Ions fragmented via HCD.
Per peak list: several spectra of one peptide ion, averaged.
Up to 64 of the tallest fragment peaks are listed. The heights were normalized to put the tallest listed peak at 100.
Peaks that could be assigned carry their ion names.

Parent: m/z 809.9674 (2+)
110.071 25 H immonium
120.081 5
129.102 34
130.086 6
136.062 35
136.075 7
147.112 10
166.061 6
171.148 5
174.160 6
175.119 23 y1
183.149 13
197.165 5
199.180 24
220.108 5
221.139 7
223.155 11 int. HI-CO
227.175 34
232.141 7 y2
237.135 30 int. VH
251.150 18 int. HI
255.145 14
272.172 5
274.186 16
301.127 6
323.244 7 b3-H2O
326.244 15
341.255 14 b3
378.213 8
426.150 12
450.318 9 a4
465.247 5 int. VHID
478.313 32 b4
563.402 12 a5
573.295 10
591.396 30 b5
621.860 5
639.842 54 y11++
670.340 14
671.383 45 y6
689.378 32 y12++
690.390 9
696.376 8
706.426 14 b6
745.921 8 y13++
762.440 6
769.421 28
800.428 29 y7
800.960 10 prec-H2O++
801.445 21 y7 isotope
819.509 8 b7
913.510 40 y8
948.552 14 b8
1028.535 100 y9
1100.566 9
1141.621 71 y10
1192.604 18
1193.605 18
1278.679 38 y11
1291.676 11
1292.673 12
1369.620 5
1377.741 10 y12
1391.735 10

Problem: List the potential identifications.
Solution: KIVHIDIEPTQIGR
Conf.: firm, 99%

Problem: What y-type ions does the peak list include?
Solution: y1, y2, y6, y7, y8, y9, y10, y11, y12 and y13.

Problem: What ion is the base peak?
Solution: The ion at m/z 1028.535 is y9, corresponding to the last 9 residues (DIEPTQIGR), charge 1+.

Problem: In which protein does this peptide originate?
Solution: Glyoxylate carboligase (gcl, P0AEP7), residues 297 to 310.